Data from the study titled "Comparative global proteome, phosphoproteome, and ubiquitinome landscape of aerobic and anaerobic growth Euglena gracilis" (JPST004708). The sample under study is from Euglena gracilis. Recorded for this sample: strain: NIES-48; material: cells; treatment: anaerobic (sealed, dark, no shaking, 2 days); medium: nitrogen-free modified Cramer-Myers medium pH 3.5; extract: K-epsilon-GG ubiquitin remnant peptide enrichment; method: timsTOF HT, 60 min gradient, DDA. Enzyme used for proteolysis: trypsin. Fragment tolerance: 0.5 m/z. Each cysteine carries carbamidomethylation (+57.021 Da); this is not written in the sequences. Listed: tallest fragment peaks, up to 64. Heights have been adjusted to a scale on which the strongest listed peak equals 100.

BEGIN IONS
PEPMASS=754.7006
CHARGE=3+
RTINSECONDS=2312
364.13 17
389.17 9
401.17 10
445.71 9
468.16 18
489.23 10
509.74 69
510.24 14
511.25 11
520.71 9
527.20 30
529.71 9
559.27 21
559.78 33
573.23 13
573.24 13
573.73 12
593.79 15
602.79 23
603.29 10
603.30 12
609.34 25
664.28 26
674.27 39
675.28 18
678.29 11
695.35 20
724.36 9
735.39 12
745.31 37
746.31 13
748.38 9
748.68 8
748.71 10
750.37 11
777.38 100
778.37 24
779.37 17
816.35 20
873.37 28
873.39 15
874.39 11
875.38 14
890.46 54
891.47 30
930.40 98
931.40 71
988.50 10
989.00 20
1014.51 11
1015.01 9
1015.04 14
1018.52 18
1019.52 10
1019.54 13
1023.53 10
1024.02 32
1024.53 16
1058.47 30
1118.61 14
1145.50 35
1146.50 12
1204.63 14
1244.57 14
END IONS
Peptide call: DTHNPVIIQVSQGGAAFYCGK [high]
Calculated monoisotopic mass: 2261.0899 Da
Error: -4.4 ppm
Matched intensity: 72%
Cleavages seen: 15 of 20
Precursor neutral mass: 2261.080 Da
Peak labels: 777.38 is b7, 930.40 is y9, 931.40 is y9 M+1, 509.74 is b9++, 890.46 is b8, 674.27 is y5, 745.31 is y6, 1145.50 is y11, 559.78 is b10++, 1058.47 is y10 or b20++, 527.20 is y4, 891.47 is b8 M+1, 873.37 is y8, 664.28 is b6, 778.37 is b7 M+1, 602.79 is b11++, 695.35 is b13++, 816.35 is y7, 468.16 is b4, 1018.52 is b9, 675.28 is y5 M+1, 364.13 is y3, 593.79 is b11-H2O++, 1204.63 is b11, 1244.57 is y12, 573.24 is y11++, 746.31 is y6 M+1, 1146.50 is y11 M+1, 750.37 is b15-H2O++, 1019.52 is b9 M+1, 748.71 is p-H2O+++, 1023.53 is y19++, 529.71 is y10++, 389.17 is b7++, 445.71 is b8++, 724.36 is b14++